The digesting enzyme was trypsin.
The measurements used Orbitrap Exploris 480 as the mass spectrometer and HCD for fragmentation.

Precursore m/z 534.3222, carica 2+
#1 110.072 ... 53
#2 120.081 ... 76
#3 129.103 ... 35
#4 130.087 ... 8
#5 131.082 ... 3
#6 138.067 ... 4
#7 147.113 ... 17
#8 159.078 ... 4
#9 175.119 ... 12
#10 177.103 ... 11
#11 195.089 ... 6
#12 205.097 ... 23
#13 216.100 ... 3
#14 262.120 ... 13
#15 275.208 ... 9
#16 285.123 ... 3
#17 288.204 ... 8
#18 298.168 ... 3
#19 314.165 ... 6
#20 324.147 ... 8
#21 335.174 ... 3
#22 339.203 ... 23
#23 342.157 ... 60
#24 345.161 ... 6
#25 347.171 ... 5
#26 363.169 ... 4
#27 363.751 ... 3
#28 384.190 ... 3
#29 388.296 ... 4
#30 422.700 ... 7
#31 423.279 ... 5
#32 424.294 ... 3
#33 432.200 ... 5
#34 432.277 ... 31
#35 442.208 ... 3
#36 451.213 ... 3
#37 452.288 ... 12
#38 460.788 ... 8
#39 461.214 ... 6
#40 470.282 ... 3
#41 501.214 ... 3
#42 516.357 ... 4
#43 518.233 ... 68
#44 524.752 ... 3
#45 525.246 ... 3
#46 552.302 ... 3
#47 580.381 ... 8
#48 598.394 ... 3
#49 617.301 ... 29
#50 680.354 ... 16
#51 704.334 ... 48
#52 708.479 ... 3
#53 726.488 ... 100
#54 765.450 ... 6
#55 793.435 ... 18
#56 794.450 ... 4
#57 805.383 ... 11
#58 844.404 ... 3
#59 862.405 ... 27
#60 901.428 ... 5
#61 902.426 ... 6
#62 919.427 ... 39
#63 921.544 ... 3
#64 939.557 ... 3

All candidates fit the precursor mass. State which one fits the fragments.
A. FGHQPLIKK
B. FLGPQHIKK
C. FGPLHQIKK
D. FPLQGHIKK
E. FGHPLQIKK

Pick E, FGHPLQIKK. Series b and y, matched ions: 12 for A, 7 for B, 11 for C, 7 for D and 14 for E.

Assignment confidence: 0.99
Ions assigned: 110.072 (imm(H)); 120.081 (imm(F)); 129.103 (y_1-H2O); 130.087 (y_1-NH3); 147.113 (y_1); 177.103 (a_2); 195.089 (GH internal); 205.097 (b_2); 275.208 (y_2); 314.165 (a_3); 324.147 (b_3-H2O); 339.203 (PLQ internal); 342.157 (b_3); 363.751 (y_6(2+)); 388.296 (y_3); 432.277 (y_7(2+)); 452.288 (PLQI internal); 460.788 (y_8(2+)); 516.357 (y_4); 552.302 (b_5); 580.381 (PLQIK internal); 680.354 (b_6); 726.488 (y_6); 793.435 (b_7); 921.544 (b_8)
Apparently also in the isolation window: FGGTSVGNGDR [z=2] - 175.119 (y_1); 262.120 (b_3); 347.171 (y_3); 363.169 (b_4); 461.214 (y_4); 518.233 (y_5); 617.301 (y_6); 704.334 (y_7); 805.383 (y_8); 862.405 (y_9); 919.427 (y_10)